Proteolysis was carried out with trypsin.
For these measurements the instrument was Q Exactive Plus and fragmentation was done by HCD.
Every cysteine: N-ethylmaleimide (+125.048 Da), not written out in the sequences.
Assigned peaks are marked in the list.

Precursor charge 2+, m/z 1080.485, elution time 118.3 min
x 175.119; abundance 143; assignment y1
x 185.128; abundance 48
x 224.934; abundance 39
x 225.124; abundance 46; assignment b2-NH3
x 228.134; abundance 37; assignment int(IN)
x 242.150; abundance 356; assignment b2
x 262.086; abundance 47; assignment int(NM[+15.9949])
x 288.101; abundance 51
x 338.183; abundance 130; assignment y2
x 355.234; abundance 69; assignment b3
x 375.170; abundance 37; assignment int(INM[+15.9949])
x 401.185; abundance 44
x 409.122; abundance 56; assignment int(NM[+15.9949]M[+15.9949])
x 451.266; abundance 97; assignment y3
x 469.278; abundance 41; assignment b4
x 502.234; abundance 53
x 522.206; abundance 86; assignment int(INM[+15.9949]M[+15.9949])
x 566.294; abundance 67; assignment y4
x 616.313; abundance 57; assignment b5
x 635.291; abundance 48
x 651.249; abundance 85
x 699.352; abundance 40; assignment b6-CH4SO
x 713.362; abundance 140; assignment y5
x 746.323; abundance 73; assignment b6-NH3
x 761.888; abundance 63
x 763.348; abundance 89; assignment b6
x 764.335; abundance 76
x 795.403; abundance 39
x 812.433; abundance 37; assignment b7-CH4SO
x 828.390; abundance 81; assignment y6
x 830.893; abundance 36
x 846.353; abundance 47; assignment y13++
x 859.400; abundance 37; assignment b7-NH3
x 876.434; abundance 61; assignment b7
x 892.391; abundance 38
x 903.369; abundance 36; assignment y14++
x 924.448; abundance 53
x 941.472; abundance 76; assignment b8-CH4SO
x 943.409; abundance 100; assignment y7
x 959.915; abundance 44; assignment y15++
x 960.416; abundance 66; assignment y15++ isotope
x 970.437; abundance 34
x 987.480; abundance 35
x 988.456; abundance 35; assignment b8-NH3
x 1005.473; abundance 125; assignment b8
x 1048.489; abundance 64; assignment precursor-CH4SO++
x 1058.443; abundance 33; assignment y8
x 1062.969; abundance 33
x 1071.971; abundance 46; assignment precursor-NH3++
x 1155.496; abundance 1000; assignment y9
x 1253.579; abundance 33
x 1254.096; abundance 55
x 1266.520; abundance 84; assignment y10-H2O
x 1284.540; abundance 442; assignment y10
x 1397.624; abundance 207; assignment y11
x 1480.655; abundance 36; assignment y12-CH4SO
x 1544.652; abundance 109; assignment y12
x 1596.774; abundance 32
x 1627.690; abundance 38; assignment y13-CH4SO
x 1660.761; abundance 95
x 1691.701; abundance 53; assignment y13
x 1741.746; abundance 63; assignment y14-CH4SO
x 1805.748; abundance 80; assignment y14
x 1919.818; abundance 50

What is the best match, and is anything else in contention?
  IQINM[+15.9949]M[+15.9949]IEPDDDFDIYR - 0.99

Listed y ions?
y1, y2, y3, y4, y5, y6, y7, y8, y9, y10, y11, y12, y13, y14 and y15.

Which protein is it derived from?
Protein croquemort (crq, Q27367), residues 399 to 415.

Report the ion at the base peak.
m/z: 1155.496 | Ion: y9 | Description: the last 9 residues (PDDDFDIYR), charge 1+